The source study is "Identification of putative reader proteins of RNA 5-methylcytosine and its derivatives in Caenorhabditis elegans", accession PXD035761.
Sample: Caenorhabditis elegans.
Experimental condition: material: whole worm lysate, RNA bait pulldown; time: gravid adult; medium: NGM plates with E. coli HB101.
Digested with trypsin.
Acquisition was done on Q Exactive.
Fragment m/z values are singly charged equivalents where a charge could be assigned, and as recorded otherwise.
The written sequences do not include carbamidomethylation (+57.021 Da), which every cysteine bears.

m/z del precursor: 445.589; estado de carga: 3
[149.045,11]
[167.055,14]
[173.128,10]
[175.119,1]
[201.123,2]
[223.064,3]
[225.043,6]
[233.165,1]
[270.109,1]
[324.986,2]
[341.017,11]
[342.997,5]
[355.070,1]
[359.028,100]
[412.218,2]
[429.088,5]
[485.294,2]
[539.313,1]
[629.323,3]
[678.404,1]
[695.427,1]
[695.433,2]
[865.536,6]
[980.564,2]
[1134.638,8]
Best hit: TVGPDGLPIPGRR
Reliability: 0.99
Intensity explained: 17%
Bond coverage: 7 of 12
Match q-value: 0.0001
From protein: DNA-directed RNA polymerase I subunit RPA2 homolog (rpoa-2, Q27493)
Location: 780-792
Protein's organism: Caenorhabditis elegans
Observed mass: 1333.745 Da
Order taken from the database: T1-V2, G6-L7, P8-I9, P10-R12
Assigned peaks: 173.128 -> a2, 175.119 -> y1, 201.123 -> b2, 485.294 -> y4, 539.313 -> y10(2+), 678.404 -> y6-NH3, 695.433 -> y6, 865.536 -> y8, 980.564 -> y9, 1134.638 -> y11